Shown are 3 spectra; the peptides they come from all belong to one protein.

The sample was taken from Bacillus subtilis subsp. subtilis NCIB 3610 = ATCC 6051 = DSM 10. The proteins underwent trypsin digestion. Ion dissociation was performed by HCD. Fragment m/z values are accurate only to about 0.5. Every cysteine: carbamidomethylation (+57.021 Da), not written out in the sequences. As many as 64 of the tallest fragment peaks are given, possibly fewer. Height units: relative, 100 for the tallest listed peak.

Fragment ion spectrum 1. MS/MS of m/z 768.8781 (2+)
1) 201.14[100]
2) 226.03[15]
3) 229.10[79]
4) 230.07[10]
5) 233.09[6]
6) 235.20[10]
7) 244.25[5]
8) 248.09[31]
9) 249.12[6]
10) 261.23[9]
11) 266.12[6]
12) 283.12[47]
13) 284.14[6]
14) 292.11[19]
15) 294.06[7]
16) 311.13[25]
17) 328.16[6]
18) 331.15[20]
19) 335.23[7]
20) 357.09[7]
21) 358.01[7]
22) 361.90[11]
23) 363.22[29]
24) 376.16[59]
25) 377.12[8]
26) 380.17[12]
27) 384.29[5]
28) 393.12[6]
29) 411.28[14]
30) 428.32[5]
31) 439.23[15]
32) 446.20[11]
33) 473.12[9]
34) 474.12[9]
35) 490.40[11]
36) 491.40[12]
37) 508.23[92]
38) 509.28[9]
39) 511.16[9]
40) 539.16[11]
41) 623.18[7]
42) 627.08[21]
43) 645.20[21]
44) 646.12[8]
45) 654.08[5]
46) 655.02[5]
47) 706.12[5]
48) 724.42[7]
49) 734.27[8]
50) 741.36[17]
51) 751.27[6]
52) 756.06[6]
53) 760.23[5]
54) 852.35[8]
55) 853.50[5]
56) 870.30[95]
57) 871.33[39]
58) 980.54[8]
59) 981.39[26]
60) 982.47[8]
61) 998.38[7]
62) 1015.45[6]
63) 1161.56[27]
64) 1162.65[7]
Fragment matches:
- y2, 248.09
- y3, 411.28
- y4, 508.23
- y5, 645.20
- y7, 870.30
- y8, 998.38
- y9, 1161.56
- b2, 229.10
- b3, 376.16
- b4, 539.16
- y3-18, 393.12
- y7-18, 852.35
- y8-18, 980.54
- y8-17, 981.39
- b3-18, 358.01
- a2, 201.14
- a4, 511.16
- b3 isotope, 377.12
- y4 isotope, 509.28
- y5 isotope, 646.12
- y7-18 isotope, 853.50
- y7 isotope, 871.33
- y8-17 isotope, 982.47
- y9 isotope, 1162.65
Peptide: DIFYQPQHPYTK
Assignment confidence: very strong, 99%

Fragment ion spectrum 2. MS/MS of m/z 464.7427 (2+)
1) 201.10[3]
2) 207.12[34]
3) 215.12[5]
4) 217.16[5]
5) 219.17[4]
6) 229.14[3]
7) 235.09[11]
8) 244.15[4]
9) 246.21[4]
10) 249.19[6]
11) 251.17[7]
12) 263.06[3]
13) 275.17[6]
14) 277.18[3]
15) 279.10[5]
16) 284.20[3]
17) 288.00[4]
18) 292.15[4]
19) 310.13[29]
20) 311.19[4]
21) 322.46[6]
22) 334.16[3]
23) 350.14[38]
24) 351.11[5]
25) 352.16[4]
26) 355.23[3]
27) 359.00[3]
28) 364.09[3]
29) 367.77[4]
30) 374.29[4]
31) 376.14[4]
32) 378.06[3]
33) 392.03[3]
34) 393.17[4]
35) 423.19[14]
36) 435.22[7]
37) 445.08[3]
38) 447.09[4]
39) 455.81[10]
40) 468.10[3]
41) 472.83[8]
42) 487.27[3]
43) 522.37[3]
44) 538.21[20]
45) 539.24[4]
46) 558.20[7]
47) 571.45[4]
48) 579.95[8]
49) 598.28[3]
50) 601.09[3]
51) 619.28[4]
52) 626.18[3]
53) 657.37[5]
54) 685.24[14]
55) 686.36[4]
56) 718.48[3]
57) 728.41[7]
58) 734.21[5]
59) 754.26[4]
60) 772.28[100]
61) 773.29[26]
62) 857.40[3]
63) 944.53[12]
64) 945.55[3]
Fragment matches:
- y2, 310.13
- y3, 423.19
- y4, 538.21
- y5, 685.24
- y6, 772.28
- b3, 244.15
- b6, 619.28
- y2-18, 292.15
- prec-18^2, 455.81
- y4 isotope, 539.24
- y5 isotope, 686.36
- y6 isotope, 773.29
Peptide: GVSFDLYK
Assignment confidence: very strong, 99%

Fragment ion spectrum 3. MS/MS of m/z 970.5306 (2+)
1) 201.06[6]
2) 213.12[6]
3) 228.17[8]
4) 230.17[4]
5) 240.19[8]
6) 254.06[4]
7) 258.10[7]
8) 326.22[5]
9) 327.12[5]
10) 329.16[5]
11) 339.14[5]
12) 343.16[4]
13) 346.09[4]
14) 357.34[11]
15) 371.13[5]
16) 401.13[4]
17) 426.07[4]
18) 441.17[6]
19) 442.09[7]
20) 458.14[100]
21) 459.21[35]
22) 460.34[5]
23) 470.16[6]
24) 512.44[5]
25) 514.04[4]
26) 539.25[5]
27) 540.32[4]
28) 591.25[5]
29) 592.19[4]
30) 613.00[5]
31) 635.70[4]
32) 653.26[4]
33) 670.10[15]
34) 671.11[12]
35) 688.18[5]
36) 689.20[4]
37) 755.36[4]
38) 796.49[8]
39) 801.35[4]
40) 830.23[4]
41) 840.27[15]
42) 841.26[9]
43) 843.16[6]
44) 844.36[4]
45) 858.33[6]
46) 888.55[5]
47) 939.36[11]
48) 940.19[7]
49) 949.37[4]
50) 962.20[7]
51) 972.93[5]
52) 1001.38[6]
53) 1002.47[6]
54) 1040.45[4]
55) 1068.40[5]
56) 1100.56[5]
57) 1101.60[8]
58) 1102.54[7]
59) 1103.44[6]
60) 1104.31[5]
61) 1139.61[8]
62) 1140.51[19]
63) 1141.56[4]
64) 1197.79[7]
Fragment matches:
- y4, 458.14
- y6, 670.10
- y8, 840.27
- y9, 939.36
- b2, 258.10
- b3, 357.34
- b6, 688.18
- b7, 801.35
- b8, 888.55
- b9, 1001.38
- b10, 1100.56
- y4-17, 441.17
- y6-17, 653.26
- b2-18, 240.19
- b3-18, 339.14
- b5-18, 539.25
- b11-17, 1140.51
- a2, 230.17
- a3, 329.16
- a4, 442.09
- y11 or b11-18, 1139.61
- y4 isotope, 459.21
- y8 isotope, 841.26
- y9 isotope, 940.19
- b11-17 isotope, 1141.56
Peptide: KEVLSMLSLVGIPDPGER
Assignment confidence: very strong, 99%

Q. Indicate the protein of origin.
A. Dipeptide transport ATP-binding protein DppD (dppD, P26905).

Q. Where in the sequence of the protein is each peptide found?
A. GVSFDLYK (26-33), KEVLSMLSLVGIPDPGER (131-148), DIFYQPQHPYTK (242-253).

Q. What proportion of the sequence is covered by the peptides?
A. 38 of 335 residues; coverage 11%.